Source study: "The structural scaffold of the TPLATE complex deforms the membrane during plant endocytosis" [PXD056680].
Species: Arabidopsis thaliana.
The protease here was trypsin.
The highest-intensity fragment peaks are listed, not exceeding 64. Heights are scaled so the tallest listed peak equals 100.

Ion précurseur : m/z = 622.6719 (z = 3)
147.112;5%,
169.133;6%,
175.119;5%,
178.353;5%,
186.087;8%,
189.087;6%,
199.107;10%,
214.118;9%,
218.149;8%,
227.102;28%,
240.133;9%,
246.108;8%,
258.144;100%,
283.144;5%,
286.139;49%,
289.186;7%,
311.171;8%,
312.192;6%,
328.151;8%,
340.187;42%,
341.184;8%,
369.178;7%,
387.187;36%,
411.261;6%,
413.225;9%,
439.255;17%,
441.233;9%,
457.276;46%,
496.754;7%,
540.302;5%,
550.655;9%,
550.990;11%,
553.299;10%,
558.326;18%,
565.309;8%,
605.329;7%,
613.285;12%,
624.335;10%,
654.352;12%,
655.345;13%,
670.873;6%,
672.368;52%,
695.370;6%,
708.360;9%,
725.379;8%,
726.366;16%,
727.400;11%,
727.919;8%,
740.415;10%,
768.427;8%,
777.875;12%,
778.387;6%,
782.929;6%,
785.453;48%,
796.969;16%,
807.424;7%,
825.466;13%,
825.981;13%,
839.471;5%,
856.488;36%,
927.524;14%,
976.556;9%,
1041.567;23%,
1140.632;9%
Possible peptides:
1. [Carbamidomethyl]-DLTPEIVNAALNTPAAAK	50%
2. D[Carbamidomethyl]LTPEIVNAALNTPAAAK	20%
These differ only in where the modification sits.
Precursor neutral mass: 1864.994 Da
Annotated peaks (best match): 147.11: y1 | 186.09: internal-NA | 199.11: internal-TP | 214.12: internal-VN | 218.15: y2 | 227.10: internal-PE | 240.13: internal-PAA | 258.14: a2 | 286.14: b2 | 289.19: y3 | 311.17: internal-PAAA | 312.19: internal-LTP | 328.15: internal-TPE | 340.19: internal-PEI | 341.18: internal-TPAA | 369.18: b3-H2O | 387.19: b3 | 439.26: internal-PEIV | 441.23: internal-LTPE | 457.28: y5 | 553.30: internal-PEIVN | 558.33: y6 | 613.29: b5 | 624.34: internal-PEIVNA | 654.35: y7-H2O | 655.35: y7-NH3 | 672.37: y7 | 708.36: b6-H2O | 726.37: b6 | 740.42: y15^2+ | 768.43: y8-NH3 | 785.45: y8 | 807.42: b7-H2O | 839.47: y9-NH3 | 856.49: y9 | 927.52: y10 | 1041.57: y11 | 1140.63: y12